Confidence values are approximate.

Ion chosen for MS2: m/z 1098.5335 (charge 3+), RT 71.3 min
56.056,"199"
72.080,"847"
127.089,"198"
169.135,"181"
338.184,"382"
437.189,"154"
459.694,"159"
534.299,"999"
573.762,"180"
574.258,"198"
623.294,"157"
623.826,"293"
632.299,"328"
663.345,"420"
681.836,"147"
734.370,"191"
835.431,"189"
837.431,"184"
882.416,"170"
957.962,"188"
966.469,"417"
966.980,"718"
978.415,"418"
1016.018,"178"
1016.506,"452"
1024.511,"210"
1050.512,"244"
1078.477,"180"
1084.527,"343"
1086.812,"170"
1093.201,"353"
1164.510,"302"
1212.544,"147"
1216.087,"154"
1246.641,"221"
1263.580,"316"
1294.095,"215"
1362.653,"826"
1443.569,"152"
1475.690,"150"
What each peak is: 72.08 immonium V; 338.18 y2; 534.30 y4; 573.76 b10-H2O(2+); 574.26 b10-NH3(2+); 623.29 b11-H2O(2+); 623.83 y11(2+); 632.30 b11(2+); 663.35 y5; 681.84 b12(2+); 734.37 y6; 835.43 y7; 957.96 y17-NH3(2+); 966.47 y17(2+); 978.42 b8; 1016.02 y18(2+); 1050.51 y9; 1164.51 b10; 1246.64 y11; 1263.58 b11; 1362.65 b12; 1475.69 y13
Top candidate: FDDRTDEVSVVVPTSK[Carbamyl]DNPVSQTAEPVYR
Posterior probability: 0.40
Also possible: n/a
Measured neutral mass: 3292.579 Da

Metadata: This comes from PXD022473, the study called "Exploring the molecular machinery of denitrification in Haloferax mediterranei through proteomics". The sample is from Haloferax mediterranei ATCC 33500. The proteins underwent trypsin digestion. The data were collected using CID fragmentation.